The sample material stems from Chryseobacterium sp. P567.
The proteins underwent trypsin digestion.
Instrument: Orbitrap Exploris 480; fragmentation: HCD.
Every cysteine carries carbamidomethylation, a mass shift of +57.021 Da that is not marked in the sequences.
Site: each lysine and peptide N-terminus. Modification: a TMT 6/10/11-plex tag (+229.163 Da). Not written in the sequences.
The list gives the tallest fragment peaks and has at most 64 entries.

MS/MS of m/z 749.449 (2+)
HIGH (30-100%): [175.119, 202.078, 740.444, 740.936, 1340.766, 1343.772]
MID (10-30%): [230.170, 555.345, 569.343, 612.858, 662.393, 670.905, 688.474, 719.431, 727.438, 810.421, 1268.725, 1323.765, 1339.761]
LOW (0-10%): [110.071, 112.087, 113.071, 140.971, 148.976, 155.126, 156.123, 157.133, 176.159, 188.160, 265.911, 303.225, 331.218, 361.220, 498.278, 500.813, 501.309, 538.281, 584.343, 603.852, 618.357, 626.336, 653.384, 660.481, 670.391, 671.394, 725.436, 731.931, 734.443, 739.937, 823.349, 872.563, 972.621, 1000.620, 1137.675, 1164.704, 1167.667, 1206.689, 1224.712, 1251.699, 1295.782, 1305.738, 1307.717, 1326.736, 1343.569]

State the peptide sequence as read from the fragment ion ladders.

The precursor ion (m/z 749.449, charge 2+) has a neutral mass of 1496.883 Da.

y series | from C-terminus | start H2O + H+ (19.018):
y1 175.119: +156.101 = R
y3 361.220: +186.101 = a gap that could be S + V
y4 498.278: +137.058 = H
y5 626.336: +128.058 = Q
y7 810.421: +184.085 = a gap that could be P + S
Remaining mass between the last y ion and MH+: 687.47 = a gap that could be K(+229.16) + T, after taking off the terminal +229.16

b-ion ladder, read starting at the N-terminus, from a single proton (1.007):
b1 331.218: +330.211 = T with the terminal +229.16
b2 688.474: +357.256 = K(+229.16)
b4 872.563: +184.089 = a gap that could be P + S
b5 1000.620: +128.057 = Q
b6 1137.675: +137.055 = H
b7 1224.712: +87.037 = S
(MH+ - H2O) less the final b ion: 255.17 = a gap that could be R + V

Joining the ladders at b 1224.712 and y 175.119: 99.07 = V

Result: TK{184.089}QHSVR, incomplete where a mass is shown.

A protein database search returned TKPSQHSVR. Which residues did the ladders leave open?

Gap 184.089 -> PS (184.085)
The peptide's calculated mass is 1496.883 Da.

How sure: confident, 99%
Fragment assignments: 110.071 imm(H), 112.087 imm(R-NH3), 175.119 y1, 230.170 cleaved tag, 303.225 a1, 331.218 b1, 361.220 y3, 498.278 y4, 500.813 b5(2+), 569.343 b6(2+), 584.343 y8(2+), 603.852 b7-H2O(2+), 612.858 b7(2+), 626.336 y5, 653.384 b8-H2O(2+), 660.481 a2, 662.393 b8(2+), 688.474 b2, 740.444 precursor-H2O(2+), 740.936 precursor-NH3(2+), 810.421 y7, 872.563 b4, 972.621 a5, 1000.620 b5, 1137.675 b6, 1206.689 b7-H2O, 1224.712 b7